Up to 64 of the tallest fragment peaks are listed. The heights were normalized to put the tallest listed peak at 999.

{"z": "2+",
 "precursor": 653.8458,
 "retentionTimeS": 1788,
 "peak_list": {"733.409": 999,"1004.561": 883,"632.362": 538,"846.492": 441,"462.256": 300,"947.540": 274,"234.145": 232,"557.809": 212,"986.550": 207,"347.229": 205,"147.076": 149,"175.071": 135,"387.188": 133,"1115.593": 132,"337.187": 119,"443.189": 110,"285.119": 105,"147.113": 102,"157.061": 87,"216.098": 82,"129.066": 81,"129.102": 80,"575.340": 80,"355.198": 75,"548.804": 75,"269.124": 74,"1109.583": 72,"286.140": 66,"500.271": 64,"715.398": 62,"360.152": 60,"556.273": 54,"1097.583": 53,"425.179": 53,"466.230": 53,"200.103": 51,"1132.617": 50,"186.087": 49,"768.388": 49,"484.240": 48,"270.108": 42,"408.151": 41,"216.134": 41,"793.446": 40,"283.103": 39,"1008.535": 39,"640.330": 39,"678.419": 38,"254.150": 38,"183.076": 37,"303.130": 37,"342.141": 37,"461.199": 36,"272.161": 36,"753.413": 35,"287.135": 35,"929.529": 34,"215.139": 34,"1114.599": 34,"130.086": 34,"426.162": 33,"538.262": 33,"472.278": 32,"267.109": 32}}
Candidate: SSQGTITGIDLSK (near certain)
Mods: none; Monoisotopic mass: 1305.6776 Da; Precursor error: -0.4 ppm; Share of listed intensity explained: 83%; Backbone bonds with an ion: 11 of 12; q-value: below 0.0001; Protein match: PKD domain containing protein (Fjoh_0603, A5FMD3); Taxon: Flavobacterium johnsoniae; Neutral mass: 1305.677 Da; Order not fixed by the main ion series: none
What each peak is: {"y1-H2O": 129.102, "y1-NH3": 130.086, "a2": 147.076, "y1": 147.113, "b2-H2O": 157.061, "b2": 175.071, "int(QG)": 186.087, "int(TI)": 215.139, "int(SQ)": 216.098, "y2-H2O": 216.134, "y2": 234.145, "int(GTI-H2O)": 254.150, "int(QGT-H2O)": 269.124, "int(GTI)": 272.161, "b3-H2O": 285.119, "int(GID)": 286.140, "int(QGT)": 287.135, "b3": 303.130, "b4-H2O": 342.141, "y3": 347.229, "b4": 360.152, "int(TGID)": 387.188, "b5-H2O": 443.189, "b5": 461.199, "y4": 462.256, "b6-H2O": 556.273, "y11-H2O++": 557.809, "y5": 575.340, "y6": 632.362, "y7-H2O": 715.398, "y7": 733.409, "y8": 846.492, "y9-H2O": 929.529, "y9": 947.540, "y10-H2O": 986.550, "y10": 1004.561, "y11-NH3": 1115.593, "y11": 1132.617}

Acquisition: Source species: Flavobacterium johnsoniae UW101. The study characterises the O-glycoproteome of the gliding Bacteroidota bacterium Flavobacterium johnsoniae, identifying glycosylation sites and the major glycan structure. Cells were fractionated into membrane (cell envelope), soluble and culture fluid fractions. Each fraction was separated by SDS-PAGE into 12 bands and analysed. Sample details: strain: UW101; extract: SDS-PAGE gel bands, trypsin digest. The proteins were cleaved with trypsin. The data come from Orbitrap Fusion Lumos.